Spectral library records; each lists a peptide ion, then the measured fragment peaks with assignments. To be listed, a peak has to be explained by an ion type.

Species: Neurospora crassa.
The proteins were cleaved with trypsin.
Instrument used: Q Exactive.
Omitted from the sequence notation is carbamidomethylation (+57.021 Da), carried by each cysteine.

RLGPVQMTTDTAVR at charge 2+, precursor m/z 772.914
446.2730/100 y4
175.1200/84 y1
764.4030/62 parent-NH3^2+
1099.5570/54 b10
1388.7120/16 y13
1082.5320/16 b10-NH3
1342.7120/8 a13
257.1610/7 y2-NH3
1271.6429/7 b12
112.0870/7 immonium R-NH3
763.9010/6 parent-H2O^2+
253.1670/6 b2-NH3
1022.4980/6 y9
1370.6949/6 b13
157.1090/6 y1-H2O
1371.6790/6 y13-NH3
158.0930/6 y1-NH3
600.8060/6 b11^2+
483.7610/5 b9-H2O^2+
1218.6110/5 y11
Confidence: confident, 99%

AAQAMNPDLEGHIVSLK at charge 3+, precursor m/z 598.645
101.0720/100 immonium Q
129.1030/67 y1-H2O
115.0870/60 a2
604.3380/50 y11^2+
143.0820/49 b2
147.1130/44 y1
271.1410/41 b3
104.0540/37 immonium M
110.0720/35 immonium H
347.2300/31 y3
882.5070/29 y8
130.0870/29 y1-NH3
753.4650/27 y7
446.3000/25 y4
1207.6790/23 y11
995.5950/22 y9
649.2940/20 internal-PDLEGH
559.3790/16 y5
1110.6040/14 y10
102.0560/13 immonium E
260.1970/13 y2
661.3600/13 y12^2+
Confidence: confident, 99%

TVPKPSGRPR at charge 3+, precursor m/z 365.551
173.1290/100 a2
335.1940/74 y6^2+
669.3810/49 y6
447.7690/26 y8^2+
175.1190/18 y1
399.2430/16 y7^2+
226.1550/15 internal-PK
652.3550/15 y6-NH3
201.1240/9 b2
298.8480/9 y8^3+
112.0870/8 immonium R-NH3
272.1710/5 y2
158.0930/5 y1-NH3
572.3300/5 y5
326.6830/4 y6-NH3^2+
326.1880/4 y6-H2O^2+
398.2190/4 internal-PSGR
157.1090/4 y1-H2O
555.2970/4 y5-NH3
651.3690/3 y6-H2O
Confidence: confident, 99%